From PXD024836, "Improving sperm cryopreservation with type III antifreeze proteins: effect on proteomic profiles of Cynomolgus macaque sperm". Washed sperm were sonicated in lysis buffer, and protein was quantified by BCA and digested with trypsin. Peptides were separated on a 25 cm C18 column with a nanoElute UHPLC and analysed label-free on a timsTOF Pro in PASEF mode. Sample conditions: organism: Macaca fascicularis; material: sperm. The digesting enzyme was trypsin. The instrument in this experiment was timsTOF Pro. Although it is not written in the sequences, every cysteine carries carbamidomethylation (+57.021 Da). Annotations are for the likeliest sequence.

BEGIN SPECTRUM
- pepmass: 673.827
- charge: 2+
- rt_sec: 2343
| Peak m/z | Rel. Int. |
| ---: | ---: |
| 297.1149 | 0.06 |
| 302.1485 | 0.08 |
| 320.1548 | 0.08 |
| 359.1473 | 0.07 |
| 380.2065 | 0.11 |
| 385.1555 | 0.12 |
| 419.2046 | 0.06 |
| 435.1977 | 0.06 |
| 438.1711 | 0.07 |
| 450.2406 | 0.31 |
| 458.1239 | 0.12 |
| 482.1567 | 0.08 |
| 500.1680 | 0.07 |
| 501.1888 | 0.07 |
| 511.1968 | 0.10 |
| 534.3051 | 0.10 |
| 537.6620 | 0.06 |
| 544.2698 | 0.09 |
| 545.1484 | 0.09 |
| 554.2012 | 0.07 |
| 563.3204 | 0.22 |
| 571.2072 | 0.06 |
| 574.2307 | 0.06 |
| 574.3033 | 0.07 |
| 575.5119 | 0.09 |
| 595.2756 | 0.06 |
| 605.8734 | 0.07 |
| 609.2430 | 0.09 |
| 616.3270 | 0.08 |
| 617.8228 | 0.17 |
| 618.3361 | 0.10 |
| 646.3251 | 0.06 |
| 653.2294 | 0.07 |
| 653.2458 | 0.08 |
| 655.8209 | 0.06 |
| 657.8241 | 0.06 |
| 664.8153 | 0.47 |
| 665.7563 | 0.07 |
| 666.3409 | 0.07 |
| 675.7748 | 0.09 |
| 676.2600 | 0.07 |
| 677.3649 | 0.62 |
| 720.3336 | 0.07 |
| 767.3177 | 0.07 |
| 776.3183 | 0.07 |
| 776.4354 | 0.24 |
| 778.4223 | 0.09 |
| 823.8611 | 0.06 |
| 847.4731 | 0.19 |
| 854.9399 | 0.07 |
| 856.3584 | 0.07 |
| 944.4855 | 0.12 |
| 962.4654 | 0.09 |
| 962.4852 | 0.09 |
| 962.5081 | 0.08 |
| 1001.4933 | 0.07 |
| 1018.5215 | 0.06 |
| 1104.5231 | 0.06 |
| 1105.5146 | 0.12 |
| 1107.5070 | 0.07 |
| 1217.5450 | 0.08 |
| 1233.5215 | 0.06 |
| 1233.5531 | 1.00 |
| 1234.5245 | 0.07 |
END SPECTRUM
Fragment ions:
450.2406: y4
563.3204: y5
677.3649: y6
776.4354: y7
847.4731: y8
962.5081: y9
1233.5531: y11
385.1555: b3
500.1680: b4
571.2072: b5
380.2065: y7-NH3(2+)
944.4855: y9-H2O
1104.5231: y10-H2O
1105.5146: y10-NH3
482.1567: b4-H2O
554.2012: b5-NH3
653.2458: b6-NH3
767.3177: b7-NH3
664.8153: precursor-H2O(2+)
Best hit: LQ[Ammonia-loss]CDAVNLAFGR
Certainty: moderate
Other candidates: none in contention
Measured neutral mass: 1345.639 Da